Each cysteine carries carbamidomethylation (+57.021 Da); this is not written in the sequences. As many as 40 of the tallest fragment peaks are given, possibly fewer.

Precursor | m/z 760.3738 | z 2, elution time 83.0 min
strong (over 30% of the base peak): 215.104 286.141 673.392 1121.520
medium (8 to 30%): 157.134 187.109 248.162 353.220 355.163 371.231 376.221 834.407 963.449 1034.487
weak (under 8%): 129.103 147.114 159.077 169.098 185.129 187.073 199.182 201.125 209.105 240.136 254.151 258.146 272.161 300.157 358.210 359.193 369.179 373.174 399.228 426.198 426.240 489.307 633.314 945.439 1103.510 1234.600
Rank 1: VDAISAECPSLQ[Deamidated]TK 99%
Cleavages seen: 8 of 13 | Protein: Acyl-coenzyme A synthetase ACSM5, mitochondrial (ACSM5, Q6NUN0) | Protein's organism: Homo sapiens | Measured neutral mass: 1518.733 Da | Residues whose order the peaks leave open: V1-D2, C8-Q12
Peak labels:
129.103  y_1-H2O
147.114  y_1
157.134  internal-AI-CO
159.077  internal-SA
185.129  internal-AI
187.073  internal-DA
187.109  a_2
201.125  internal-IS
215.104  b_2
248.162  y_2
254.151  internal-AIS-H2O
258.146  a_3
272.161  internal-AIS
286.141  b_3
300.157  internal-DAI
359.193  y_3-H2O
371.231  a_4
399.228  b_4
834.407  y_7
945.439  y_8-H2O
963.449  y_8
1034.487  y_9
1103.510  y_10-H2O
1121.520  y_10
1234.600  y_11

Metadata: The sample derives from Homo sapiens. Sample details: method: Q Exactive, LC-MS/MS. The peptides result from digestion with trypsin. MS2 fragmentation method: HCD.